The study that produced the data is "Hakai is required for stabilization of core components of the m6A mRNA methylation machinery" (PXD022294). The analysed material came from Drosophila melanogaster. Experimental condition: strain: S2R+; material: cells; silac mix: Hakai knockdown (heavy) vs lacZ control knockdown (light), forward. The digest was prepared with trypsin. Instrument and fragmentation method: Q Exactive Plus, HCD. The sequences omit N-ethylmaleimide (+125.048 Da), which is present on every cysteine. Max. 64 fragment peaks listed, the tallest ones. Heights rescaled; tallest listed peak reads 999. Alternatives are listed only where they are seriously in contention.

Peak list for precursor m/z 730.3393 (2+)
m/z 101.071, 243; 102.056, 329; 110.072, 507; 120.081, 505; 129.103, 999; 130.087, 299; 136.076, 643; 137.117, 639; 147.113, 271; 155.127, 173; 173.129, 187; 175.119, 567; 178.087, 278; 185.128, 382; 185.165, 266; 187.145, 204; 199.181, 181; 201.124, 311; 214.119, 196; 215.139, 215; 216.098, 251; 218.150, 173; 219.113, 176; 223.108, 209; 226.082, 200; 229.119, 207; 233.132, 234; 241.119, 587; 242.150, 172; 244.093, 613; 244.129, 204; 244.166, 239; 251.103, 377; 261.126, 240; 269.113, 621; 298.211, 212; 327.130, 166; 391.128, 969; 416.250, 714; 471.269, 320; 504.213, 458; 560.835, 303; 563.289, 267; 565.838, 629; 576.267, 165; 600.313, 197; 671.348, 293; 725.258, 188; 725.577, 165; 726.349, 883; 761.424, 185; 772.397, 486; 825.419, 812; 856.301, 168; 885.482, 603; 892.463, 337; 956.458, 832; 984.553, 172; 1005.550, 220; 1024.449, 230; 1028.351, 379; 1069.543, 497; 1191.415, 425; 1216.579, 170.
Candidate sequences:
#1 NEM[+15.9949]LMVYM[+15.9949]PTAK	almost certain, 99%
Mods: oxidation on M3 and oxidation on M8 | Molecular formula: C62H102N14O20S3 | Calculated monoisotopic mass: 1458.6557 Da | Explained intensity: 45% | Backbone bonds with an ion: 9 of 11 | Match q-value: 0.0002 | Organism: Drosophila melanogaster | Observed mass: 1458.664 Da
Fragment annotation: 102.056 E immonium, 129.103 y1-18, 130.087 y1-17, 136.076 Y immonium, 147.113 y1, 201.124 y2-17, 216.098 a2, 218.150 y2, 226.082 b2-18, 244.093 b2, 327.130 b3-64, 391.128 b3, 416.250 y4, 504.213 b4, 563.289 y5, 726.349 y6, 761.424 y7-64, 825.419 y7, 892.463 y8-64, 956.458 y8, 1005.550 y9-64, 1069.543 y9, 1216.579 y10